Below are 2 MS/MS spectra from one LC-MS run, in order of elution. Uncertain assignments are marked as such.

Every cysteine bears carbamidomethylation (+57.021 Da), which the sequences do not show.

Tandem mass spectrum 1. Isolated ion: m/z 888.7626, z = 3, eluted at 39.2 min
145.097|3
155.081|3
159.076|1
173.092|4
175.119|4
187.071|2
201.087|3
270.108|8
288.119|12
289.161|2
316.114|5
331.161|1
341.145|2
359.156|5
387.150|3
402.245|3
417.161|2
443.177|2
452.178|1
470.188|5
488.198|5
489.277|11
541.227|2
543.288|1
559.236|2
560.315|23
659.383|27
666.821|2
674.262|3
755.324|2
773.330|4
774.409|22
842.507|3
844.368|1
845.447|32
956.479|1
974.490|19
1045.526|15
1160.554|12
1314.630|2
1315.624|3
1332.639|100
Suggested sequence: unknown

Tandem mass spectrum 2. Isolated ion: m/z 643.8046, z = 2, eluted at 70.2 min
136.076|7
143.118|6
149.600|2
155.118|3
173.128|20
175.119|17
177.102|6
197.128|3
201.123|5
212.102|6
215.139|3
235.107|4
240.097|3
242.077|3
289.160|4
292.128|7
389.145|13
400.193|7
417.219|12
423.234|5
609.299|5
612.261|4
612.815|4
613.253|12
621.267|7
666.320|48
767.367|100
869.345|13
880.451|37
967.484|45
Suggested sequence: no reliable match

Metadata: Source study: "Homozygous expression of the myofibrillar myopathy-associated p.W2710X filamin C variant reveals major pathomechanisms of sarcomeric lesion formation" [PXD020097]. Sample species: Mus musculus. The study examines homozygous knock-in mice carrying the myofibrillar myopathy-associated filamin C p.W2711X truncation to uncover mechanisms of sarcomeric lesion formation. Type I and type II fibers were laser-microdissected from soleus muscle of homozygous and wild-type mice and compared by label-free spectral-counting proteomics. Experimental condition: material: soleus muscle fiber sarcoplasm, laser-microdissected; extract: tryptic digest. Proteolysis was carried out with trypsin. Tandem mass spectra were obtained on Q Exactive.